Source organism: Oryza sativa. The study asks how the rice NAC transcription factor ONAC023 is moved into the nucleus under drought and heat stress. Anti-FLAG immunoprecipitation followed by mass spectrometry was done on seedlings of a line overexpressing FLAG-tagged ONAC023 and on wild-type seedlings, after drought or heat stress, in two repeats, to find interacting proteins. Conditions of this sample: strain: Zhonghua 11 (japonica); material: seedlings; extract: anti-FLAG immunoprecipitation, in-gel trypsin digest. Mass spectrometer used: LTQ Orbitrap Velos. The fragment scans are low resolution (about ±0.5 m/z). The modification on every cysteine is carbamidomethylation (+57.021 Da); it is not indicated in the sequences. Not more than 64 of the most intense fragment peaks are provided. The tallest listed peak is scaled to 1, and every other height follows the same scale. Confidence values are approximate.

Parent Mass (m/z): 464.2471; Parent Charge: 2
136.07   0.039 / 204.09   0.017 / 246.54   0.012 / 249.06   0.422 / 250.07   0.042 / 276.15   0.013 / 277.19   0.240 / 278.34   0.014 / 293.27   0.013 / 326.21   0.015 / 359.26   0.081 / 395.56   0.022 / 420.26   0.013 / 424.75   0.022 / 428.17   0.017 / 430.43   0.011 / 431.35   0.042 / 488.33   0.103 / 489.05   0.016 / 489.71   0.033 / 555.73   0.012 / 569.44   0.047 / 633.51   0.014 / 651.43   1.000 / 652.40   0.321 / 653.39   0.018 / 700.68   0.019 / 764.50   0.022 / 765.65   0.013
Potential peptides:
1. YLYELGK[Acetyl], probability 0.99
Elemental formula: C45H66N8O13
Calculated monoisotopic mass: 926.4749 Da
Backbone bonds with an ion: 4 of 6
Precursor neutral mass: 926.480 Da
Explained peaks: 359.26 is y_3, 488.33 is y_4, 651.43 is y_5, 764.50 is y_6, 277.19 is b_2, 569.44 is b_4, 249.06 is a_2, 652.40 is y_5 M+1, 765.65 is y_6 M+1